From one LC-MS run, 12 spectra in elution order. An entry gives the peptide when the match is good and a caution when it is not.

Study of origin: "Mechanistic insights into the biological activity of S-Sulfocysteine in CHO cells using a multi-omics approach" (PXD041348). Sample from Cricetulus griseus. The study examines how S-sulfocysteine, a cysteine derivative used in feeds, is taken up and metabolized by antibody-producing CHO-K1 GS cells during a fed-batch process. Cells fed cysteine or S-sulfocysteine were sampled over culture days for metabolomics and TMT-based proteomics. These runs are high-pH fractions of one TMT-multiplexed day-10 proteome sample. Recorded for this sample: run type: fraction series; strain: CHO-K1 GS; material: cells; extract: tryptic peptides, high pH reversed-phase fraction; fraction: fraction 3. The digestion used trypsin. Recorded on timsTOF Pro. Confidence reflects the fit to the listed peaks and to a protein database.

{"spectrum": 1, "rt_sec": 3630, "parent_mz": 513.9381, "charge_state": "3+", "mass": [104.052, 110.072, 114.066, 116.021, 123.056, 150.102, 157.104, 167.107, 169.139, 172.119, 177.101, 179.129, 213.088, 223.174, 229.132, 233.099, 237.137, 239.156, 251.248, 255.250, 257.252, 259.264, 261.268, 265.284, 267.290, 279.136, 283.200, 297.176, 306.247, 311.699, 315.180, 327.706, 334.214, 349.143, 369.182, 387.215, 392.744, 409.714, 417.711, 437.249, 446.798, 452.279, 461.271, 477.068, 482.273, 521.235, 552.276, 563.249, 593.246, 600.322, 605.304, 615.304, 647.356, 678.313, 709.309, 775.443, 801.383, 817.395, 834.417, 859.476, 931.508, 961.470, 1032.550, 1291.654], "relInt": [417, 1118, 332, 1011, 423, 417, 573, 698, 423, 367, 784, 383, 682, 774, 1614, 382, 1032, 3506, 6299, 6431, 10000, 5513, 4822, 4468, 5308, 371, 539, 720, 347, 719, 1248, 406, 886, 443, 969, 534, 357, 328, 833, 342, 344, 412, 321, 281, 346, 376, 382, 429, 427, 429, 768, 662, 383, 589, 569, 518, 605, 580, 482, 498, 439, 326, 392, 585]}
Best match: [TMTpro]-C[Carbamidomethyl]QLPDGSFRR
Assignment confidence: 60%
Close rivals: something unlisted - 40%
Precursor neutral mass: 1538.792 Da
Labelled peaks: y6²⁺ 369.182 | y7 834.417 | y7²⁺ 417.711 | y3-NH3 461.271 | y5-NH3 605.304 | y7-NH3 817.395 | a1 437.249

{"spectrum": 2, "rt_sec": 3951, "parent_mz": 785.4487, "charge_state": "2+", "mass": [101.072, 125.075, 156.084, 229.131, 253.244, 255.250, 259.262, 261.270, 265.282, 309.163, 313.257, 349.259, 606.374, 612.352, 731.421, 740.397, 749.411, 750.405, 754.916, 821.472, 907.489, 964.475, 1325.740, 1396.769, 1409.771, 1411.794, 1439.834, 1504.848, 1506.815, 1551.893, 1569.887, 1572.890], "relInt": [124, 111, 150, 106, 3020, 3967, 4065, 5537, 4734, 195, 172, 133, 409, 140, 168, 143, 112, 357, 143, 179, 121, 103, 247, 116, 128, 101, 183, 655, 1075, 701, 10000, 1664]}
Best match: [TMTpro]-STLGPQAC[Carbamidomethyl]K[TMTpro]
Assignment confidence: 90%
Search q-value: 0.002
Precursor neutral mass: 1568.883 Da
Residues whose order the peaks leave open: S1-L3, P5-K9
Labelled peaks: y5 907.489 | b3 606.374 | prec 1569.887 | immonium Q 101.072

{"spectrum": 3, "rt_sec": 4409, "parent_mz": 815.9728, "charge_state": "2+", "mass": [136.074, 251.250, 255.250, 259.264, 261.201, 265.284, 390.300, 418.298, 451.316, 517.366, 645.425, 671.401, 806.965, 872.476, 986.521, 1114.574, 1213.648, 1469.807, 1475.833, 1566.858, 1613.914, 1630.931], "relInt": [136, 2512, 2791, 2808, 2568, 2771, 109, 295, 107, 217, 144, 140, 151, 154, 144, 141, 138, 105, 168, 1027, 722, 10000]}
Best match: [TMTpro]-IVQNSNGYK[TMTpro]
Assignment confidence: 90%
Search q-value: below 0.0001
Precursor neutral mass: 1629.931 Da
Residues whose order the peaks leave open: S5-N6, G7-Y8
Labelled peaks: y1 451.316 | y3 671.401 | y5 872.476 | y6 986.521 | y7 1114.574 | y8 1213.648 | b1 418.298 | b2 517.366 | b3 645.425 | a1 390.300 | prec-H2O²⁺ 806.965 | prec 1630.931 | immonium Y 136.074

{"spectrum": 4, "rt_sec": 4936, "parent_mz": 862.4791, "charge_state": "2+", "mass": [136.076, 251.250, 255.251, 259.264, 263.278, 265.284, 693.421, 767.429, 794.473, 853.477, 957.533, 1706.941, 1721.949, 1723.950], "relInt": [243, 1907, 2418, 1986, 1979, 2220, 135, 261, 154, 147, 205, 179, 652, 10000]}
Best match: [TMTpro]-GEYIYTGNAK[TMTpro]
Assignment confidence: 90%
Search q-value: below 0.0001
Protein match: Retinoblastoma-binding protein 5 (Rbbp5, G3HAX2)
Precursor neutral mass: 1722.944 Da
Residues whose order the peaks leave open: G1-I4, G7-K10
Labelled peaks: y4 693.421 | y5 794.473 | y6 957.533 | b4 767.429 | prec-H2O²⁺ 853.477 | prec 1723.950 | immonium Y 136.076

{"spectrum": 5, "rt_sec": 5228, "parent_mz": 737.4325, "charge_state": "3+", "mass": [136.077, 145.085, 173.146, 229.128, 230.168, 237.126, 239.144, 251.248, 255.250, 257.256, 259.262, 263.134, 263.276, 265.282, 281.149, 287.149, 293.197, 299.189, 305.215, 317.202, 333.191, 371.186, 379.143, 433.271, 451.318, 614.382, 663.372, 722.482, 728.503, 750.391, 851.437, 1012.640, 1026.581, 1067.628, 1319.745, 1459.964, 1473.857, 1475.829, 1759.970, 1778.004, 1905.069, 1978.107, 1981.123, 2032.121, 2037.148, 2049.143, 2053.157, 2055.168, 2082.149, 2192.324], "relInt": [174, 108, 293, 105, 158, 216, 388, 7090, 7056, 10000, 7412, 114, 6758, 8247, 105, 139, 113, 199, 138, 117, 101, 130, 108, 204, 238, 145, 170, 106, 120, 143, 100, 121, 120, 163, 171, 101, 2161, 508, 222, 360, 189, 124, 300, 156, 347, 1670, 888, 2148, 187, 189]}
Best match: [TMTpro]-QTESTSFLEK[TMTpro]K[TMTpro]
Assignment confidence: 90%
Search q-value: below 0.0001
Precursor neutral mass: 2209.276 Da
Residues whose order the peaks leave open: T2-S4, S6-K10
Labelled peaks: y1 451.318 | y10 1778.004 | b1 433.271 | b4 750.391 | b5 851.437 | b10 1759.970 | tag ion 305.215

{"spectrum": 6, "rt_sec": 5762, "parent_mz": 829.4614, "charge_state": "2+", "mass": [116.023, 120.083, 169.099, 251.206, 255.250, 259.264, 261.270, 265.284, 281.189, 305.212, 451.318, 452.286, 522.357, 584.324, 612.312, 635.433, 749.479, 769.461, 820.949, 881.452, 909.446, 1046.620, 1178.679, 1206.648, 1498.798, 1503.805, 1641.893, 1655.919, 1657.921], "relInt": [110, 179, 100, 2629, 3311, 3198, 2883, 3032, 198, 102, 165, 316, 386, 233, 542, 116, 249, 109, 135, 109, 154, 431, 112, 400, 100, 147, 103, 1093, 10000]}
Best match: [TMTpro]-FC[Carbamidomethyl]PAENIAK[TMTpro]
Assignment confidence: 90%
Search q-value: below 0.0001
Precursor neutral mass: 1656.908 Da
Residues whose order the peaks leave open: P3-E5
Labelled peaks: y1 451.318 | y2 522.357 | y3 635.433 | y4 749.479 | y7 1046.620 | y8 1206.648 | b1 452.286 | b2 612.312 | b5 909.446 | a2 584.324 | a5 881.452 | prec-NH3²⁺ 820.949 | prec 1657.921 | immonium F 120.083 | tag ion 305.212

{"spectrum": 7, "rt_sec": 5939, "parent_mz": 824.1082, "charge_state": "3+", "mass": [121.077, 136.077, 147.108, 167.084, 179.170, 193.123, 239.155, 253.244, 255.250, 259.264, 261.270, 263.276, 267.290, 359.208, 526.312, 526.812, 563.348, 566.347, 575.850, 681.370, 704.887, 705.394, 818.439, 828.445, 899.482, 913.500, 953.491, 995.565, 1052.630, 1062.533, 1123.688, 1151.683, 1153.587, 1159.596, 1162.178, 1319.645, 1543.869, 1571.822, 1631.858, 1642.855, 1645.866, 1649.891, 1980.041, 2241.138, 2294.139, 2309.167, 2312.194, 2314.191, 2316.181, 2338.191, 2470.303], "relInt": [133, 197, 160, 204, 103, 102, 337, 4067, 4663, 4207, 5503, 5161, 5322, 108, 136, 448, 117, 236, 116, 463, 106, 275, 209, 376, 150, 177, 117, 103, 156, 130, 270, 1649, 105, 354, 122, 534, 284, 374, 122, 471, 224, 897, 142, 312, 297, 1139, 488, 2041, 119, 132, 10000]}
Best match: [TMTpro]-ADK[TMTpro]EVPC[Carbamidomethyl]YAFDDK[TMTpro]
Assignment confidence: 90%
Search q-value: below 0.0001
Precursor neutral mass: 2469.303 Da
Residues whose order the peaks leave open: A1-D2, K3-E4, P6-C7, D12-K13
Labelled peaks: y2 566.347 | y3 681.370 | y4 828.445 | y5 899.482 | y6 1062.533 | y8 1319.645 | y11 1980.041 | b4 1052.630 | b4²⁺ 526.812 | b5 1151.683 | b7²⁺ 704.887 | b8 1571.822 | b9 1642.855 | a5 1123.688 | prec-NH3³⁺ 818.439 | prec 2470.303 | immonium Y 136.077

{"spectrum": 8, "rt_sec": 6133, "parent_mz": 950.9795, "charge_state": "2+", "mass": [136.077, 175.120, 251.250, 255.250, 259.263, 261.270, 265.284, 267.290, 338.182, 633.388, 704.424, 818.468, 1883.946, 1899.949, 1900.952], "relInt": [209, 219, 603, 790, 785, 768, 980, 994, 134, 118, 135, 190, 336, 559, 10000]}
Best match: [TMTpro]-NTLANPLYC[Carbamidomethyl]PDYR
Assignment confidence: 90%
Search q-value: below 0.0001
Protein match: Cytochrome b-c1 complex subunit 2, mitochondrial (LOC100750822, G3IGA2)
Precursor neutral mass: 1899.944 Da
Residues whose order the peaks leave open: N1-L3, P6-D11
Labelled peaks: y1 175.120 | y2 338.182 | b3 633.388 | b4 704.424 | b5 818.468 | prec 1900.952 | immonium Y 136.077

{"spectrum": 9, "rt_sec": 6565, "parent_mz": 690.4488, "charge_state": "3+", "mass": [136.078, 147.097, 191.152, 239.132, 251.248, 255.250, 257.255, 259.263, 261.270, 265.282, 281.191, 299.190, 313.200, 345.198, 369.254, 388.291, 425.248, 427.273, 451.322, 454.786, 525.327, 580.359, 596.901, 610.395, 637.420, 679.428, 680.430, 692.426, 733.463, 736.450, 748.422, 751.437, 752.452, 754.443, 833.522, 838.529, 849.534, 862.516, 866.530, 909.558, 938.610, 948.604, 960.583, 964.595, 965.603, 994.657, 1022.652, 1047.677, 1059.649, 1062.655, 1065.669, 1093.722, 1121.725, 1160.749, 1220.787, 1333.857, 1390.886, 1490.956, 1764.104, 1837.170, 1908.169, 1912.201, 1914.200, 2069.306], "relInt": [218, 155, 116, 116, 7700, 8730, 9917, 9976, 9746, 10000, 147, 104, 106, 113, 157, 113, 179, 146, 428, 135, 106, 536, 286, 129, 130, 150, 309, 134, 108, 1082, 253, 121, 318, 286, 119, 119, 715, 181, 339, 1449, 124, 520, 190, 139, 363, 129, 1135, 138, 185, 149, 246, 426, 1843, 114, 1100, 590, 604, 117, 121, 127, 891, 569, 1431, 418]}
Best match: [TMTpro]-GK[TMTpro]DIVVLGVEK[TMTpro]
Assignment confidence: 90%
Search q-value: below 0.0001
Precursor neutral mass: 2068.325 Da
Residues whose order the peaks leave open: G1-D3
Labelled peaks: y1 451.322 | y2 580.359 | y3 679.428 | y4 736.450 | y5 849.534 | y6 948.604 | y7 1047.677 | y8 1160.749 | b3 909.558 | b4 1022.652 | b5 1121.725 | b6 1220.787 | b7 1333.857 | b8 1390.886 | a4 994.657 | a5 1093.722 | prec 2069.306

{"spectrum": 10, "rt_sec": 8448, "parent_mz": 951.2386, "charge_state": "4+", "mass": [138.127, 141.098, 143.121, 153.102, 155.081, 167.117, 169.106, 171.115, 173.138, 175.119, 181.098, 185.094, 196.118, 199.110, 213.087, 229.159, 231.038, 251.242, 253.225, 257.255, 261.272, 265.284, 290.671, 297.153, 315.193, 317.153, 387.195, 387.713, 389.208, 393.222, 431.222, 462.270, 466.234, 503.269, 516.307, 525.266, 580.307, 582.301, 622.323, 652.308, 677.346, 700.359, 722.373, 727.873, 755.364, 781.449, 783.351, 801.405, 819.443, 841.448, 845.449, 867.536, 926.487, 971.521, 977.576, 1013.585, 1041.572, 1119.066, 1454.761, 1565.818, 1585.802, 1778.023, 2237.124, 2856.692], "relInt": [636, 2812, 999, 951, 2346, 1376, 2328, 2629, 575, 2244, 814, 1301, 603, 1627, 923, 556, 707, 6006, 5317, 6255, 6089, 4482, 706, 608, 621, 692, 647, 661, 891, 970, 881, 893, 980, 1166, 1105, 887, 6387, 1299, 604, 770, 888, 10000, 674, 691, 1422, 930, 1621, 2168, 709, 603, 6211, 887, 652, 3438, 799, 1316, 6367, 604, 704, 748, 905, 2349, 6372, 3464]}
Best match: [TMTpro]-GAM[Oxidation]PPAPVPTGTPAPPGPATMMPDGTLGLTPPTTER
Assignment confidence: 90%
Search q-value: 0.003
Protein match: Non-POU domain-containing octamer-binding protein (Nono, A0A8C2L8F1)
Precursor neutral mass: 3800.925 Da
Residues whose order the peaks leave open: G1-M3, P4-A6, P7-V8, P9-A14, P15-M21, P23-L27, G28-L29, P31-E35
Labelled peaks: y1 175.119 | y6 700.359 | y7 801.405 | y9 971.521 | y14 1454.761 | y14²⁺ 727.873 | y15 1585.802 | y22 2237.124 | y22²⁺ 1119.066 | b3 580.307 | b6 845.449 | b8 1041.572 | b14 1565.818 | y3-H2O 387.195 | b3-CH4SO 516.307 | b6-CH4SO 781.449 | b8-CH4SO 977.576 | internal PPAPV 462.270 | internal PTGTPA 525.266

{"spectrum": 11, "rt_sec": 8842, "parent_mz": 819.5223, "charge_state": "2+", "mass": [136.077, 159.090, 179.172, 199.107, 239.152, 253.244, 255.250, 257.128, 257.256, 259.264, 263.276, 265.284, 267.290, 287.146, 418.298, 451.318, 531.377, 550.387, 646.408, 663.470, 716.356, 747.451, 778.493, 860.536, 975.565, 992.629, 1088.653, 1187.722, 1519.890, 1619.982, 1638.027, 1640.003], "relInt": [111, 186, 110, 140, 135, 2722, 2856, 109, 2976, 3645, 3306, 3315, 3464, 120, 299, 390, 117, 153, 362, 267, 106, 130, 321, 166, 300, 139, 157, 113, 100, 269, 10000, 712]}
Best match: [TMTpro]-ILDTIDIVK[TMTpro]
Assignment confidence: 90%
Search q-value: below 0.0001
Protein match: Membrane-associated phosphatidylinositol transfer protein 1 (Pitpnm1, G3I3Z0)
Precursor neutral mass: 1637.030 Da
Residues whose order the peaks leave open: none
Labelled peaks: y1 451.318 | y2 550.387 | y3 663.470 | y4 778.493 | y6 992.629 | b1 418.298 | b2 531.377 | b3 646.408 | b4 747.451 | b5 860.536 | b6 975.565 | b7 1088.653 | b8 1187.722 | prec 1638.027

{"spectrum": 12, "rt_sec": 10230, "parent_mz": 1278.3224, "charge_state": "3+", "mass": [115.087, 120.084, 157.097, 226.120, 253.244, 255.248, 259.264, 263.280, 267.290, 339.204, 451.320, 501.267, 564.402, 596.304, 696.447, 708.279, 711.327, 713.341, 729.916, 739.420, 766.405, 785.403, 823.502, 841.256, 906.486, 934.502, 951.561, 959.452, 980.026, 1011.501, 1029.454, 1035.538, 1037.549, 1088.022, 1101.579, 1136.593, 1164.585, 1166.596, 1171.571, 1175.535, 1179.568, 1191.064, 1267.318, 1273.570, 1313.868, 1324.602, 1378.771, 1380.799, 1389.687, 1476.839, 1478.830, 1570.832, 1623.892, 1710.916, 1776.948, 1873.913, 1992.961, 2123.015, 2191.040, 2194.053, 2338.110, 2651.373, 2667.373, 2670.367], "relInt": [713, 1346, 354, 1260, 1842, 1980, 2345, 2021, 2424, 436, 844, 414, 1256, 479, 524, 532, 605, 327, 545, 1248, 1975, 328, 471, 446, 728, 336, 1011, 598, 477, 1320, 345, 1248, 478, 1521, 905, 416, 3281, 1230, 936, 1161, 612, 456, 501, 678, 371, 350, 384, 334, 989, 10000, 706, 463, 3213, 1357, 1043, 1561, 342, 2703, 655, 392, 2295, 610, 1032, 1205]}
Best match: [TMTpro]-TLSC[Carbamidomethyl]PATEPQIEQDFTSFPSIDLQQMLK[TMTpro]
Assignment confidence: 99%
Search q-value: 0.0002
Precursor neutral mass: 3831.945 Da
Residues whose order the peaks leave open: T1-C4, P5-A6, P9-Q10, I11-E12, P19-L23, Q25-M26
Labelled peaks: y1 451.320 | y2 564.402 | y4 823.502 | y5 951.561 | y10 1476.839 | y11 1623.892 | y12 1710.916 | y13²⁺ 906.486 | y14²⁺ 980.026 | y15²⁺ 1037.549 | y16²⁺ 1101.579 | b4 766.405 | b6 934.502 | b7 1035.538 | b8 1164.585 | b10 1389.687 | b16 2123.015 | y10-H2O²⁺ 729.916 | y20-H2O 2651.373 | a8 1136.593 | internal PQ 226.120 | internal PQI 339.204 | internal PQIEQ 596.304 | internal PQIEQD 711.327